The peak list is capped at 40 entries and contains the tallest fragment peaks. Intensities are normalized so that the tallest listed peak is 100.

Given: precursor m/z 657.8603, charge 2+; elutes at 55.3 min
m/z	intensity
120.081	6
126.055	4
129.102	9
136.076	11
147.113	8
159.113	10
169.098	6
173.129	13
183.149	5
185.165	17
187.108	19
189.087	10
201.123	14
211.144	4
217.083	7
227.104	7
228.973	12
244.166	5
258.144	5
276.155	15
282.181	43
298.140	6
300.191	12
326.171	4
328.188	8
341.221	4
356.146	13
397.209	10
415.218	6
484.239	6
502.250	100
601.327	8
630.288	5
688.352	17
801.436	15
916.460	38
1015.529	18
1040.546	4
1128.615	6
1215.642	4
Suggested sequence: no confident match
Observed mass: 1313.706 Da

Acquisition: Sample details: organism: Metallosphaera javensis; material: whole cells; treatment: none (host monoculture). Proteolysis was carried out with trypsin. These are HCD spectra acquired on Orbitrap Exploris 480.